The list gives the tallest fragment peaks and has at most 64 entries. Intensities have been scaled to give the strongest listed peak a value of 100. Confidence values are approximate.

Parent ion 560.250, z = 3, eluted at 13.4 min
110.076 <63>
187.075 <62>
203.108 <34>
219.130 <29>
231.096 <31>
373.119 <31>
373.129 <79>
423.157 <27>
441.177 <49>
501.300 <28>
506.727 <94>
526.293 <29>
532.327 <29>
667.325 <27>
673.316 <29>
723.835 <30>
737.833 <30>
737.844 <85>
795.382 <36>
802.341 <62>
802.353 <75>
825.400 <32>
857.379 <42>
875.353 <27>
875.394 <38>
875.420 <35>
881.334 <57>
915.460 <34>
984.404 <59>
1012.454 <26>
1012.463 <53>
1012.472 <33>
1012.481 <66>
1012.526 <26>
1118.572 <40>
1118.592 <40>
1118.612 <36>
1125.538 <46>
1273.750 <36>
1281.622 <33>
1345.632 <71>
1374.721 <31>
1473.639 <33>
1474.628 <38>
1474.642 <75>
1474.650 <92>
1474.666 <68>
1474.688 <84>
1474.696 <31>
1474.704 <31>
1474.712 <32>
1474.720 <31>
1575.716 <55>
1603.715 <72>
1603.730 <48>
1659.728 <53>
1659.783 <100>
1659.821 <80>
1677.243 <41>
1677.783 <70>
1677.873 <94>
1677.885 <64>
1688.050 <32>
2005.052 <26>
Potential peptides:
1. DTSHIYTGHIYGEEG (0.99)
Formula: C73H103N19O27
Calculated monoisotopic mass: 1677.7271 Da
Bond coverage: 7 of 14
Order not shown by the fragments: D1-H4, I5-G8, Y11-G12
Assignments: y2-H2O (187.075), b4-H2O (423.157), b4 (441.177), b9++ (506.727), b12++ (673.316), b13++ (737.833), b14++ (802.353), b8-H2O (857.379), b8 (875.394), b9 (1012.454), b10 (1125.538), b12 (1345.632), b13 (1474.666), a14 (1575.716), b14 (1603.715)

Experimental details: Sample from Homo sapiens. Sample details: run type: fraction series; strain: IHW09052; material: HLA-homozygous B lymphoblastoid cells; medium: RPMI with 15% fetal bovine serum and sodium pyruvate; extract: HLA-DQ-bound peptides (SPVL3 antibody affinity eluate); fraction: RP-HPLC fraction 19. The samples were not digested with a protease. Analysis was carried out on TripleTOF 5600.